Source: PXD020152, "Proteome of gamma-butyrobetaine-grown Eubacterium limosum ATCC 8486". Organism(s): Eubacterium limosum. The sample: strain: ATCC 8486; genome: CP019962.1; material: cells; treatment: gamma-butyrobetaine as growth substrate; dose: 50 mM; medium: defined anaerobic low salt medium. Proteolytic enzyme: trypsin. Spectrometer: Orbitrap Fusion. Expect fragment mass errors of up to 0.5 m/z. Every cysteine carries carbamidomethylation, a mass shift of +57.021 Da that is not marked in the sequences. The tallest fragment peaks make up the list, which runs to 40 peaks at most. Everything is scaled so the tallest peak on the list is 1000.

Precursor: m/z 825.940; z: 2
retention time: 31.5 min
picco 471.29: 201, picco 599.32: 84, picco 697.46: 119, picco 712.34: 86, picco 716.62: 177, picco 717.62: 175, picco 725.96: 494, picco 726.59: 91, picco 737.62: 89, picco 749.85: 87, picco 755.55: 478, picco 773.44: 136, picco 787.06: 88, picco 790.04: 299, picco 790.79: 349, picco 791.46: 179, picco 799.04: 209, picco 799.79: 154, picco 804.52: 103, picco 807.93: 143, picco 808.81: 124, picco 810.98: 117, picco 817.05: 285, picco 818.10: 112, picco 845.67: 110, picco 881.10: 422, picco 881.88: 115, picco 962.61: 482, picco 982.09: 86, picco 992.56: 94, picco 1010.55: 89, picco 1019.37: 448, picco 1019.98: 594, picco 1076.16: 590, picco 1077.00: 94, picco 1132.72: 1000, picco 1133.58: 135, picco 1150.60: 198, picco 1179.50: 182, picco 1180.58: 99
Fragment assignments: 992.56 y9, 1150.60 y11, 697.46 y14++, 725.96 y15++, 1010.55 b12-H2O, 817.05 parent-H2O++
First choice: SIGN(+0.98)GAGTGAQLYLLSK
Match probability: 45%
Neutral mass: 1649.865 Da